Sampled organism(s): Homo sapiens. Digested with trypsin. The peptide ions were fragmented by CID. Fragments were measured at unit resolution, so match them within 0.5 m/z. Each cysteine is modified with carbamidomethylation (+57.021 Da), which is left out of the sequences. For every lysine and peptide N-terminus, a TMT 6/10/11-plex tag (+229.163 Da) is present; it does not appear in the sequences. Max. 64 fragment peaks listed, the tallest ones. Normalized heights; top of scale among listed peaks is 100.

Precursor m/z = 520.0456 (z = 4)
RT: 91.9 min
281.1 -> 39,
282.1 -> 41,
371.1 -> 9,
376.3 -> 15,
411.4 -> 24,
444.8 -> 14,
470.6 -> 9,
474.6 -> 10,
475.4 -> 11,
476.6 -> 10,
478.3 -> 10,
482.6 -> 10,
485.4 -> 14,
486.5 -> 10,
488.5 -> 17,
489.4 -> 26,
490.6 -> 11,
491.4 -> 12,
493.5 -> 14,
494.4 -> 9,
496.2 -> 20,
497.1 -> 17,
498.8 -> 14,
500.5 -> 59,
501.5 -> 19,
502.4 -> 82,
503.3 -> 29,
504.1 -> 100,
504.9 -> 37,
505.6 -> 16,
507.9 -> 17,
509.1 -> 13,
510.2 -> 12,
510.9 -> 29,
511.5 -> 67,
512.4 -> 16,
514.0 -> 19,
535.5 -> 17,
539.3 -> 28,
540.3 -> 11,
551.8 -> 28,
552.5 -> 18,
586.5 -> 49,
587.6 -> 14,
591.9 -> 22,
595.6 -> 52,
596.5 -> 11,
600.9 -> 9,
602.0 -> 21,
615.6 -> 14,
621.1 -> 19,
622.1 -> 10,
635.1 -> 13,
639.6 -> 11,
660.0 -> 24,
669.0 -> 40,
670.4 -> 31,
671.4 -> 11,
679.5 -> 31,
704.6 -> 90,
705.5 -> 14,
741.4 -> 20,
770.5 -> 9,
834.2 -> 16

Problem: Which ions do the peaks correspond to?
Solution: 411.4 = y3, 444.8 = y7(2+), 488.5 = y8(2+), 502.4 = b5(2+), 539.3 = y4, 540.3 = y4+i, 595.6 = b7(2+), 669.0 = b8(2+), 670.4 = y5, 671.4 = y5+i, 704.6 = b9(2+), 741.4 = y6, 834.2 = b11(2+)

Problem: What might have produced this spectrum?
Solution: SKESLVSFAMQHVR
Match probability: 99%

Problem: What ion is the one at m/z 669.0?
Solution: m/z: 669.0 | Ion: b8(2+) | Description: the first 8 residues (SKESLVSF), charge 2+

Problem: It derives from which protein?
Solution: DnaJ homolog subfamily C member 10 (DNAJC10, Q8IXB1), residues 221 to 234.

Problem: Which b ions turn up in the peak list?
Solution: b5, b7, b8, b9 and b11.

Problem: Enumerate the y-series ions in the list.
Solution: y3, y4, y5, y6, y7 and y8.